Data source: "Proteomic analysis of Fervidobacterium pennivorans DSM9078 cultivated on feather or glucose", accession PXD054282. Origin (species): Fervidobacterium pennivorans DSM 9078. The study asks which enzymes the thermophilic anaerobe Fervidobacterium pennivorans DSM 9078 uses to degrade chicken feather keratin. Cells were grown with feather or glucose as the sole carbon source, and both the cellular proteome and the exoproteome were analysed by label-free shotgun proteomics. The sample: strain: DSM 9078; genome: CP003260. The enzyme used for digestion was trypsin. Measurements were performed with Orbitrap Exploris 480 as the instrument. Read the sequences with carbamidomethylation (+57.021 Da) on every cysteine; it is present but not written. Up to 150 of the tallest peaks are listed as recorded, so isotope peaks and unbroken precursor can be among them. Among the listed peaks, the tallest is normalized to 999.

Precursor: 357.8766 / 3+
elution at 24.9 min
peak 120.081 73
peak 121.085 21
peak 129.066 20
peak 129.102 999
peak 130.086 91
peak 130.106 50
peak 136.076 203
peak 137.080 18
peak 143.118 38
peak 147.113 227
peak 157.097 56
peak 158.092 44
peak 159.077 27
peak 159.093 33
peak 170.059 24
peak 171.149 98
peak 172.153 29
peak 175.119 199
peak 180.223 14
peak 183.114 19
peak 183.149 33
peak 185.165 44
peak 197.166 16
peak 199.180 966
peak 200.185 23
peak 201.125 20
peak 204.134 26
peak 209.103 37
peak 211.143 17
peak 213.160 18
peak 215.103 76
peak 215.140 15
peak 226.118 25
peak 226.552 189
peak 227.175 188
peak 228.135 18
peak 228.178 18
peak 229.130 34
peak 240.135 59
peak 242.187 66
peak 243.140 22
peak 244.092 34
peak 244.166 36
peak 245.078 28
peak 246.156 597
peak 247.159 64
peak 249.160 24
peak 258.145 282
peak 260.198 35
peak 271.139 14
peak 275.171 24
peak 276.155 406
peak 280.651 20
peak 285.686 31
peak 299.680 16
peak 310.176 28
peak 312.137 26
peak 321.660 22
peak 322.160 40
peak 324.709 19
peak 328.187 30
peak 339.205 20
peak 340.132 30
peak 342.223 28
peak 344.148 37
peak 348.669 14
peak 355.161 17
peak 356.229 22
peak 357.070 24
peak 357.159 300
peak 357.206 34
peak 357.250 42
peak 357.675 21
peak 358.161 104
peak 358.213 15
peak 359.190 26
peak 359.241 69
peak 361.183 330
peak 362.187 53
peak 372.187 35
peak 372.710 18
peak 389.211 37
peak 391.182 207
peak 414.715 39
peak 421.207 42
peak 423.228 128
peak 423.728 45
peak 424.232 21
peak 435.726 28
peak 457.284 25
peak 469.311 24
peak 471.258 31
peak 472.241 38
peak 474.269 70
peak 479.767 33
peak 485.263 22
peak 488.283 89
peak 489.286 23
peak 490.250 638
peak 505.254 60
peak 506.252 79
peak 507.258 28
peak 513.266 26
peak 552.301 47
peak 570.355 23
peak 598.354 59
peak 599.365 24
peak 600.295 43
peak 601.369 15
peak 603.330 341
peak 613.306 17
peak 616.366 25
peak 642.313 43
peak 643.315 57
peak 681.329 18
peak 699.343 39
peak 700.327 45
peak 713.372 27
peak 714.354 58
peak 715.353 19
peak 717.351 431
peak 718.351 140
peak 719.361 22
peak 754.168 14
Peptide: LLKNELDAR - 99%
PTMs: none; Monoisotopic mass: 1070.6084 Da; Precursor error: -0.4 ppm; Explained intensity: 37%; From protein: Dephospho-CoA kinase (coaE, H9UDI6); Location: 82-90; Organism: Fervidobacterium pennivorans; Observed mass: 1070.608 Da
Ions assigned: y1-NH3 (158.092); y1 (175.119); a2 (199.180); a2 13C (200.185); b2 (227.175); b2 13C (228.178); y2-NH3 (229.130); y2 (246.156); y2 13C (247.159); b5(2+) (299.680); b6(2+) (356.229); internal-ELD (358.161); y3 (361.183); y3 13C (362.187); internal-KNE (372.187); y7-NH3(2+) (414.715); y7(2+) (423.228); y7(2+) 13C (423.728); y7(2+) 13C2 (424.232); b4 (469.311); y8-NH3(2+) (471.258); y4 (474.269); y8(2+) (479.767); b5 (598.354); y6-H2O (699.343); y6-NH3 (700.327); y6 (717.351); y6 13C (718.351); y6 13C2 (719.361)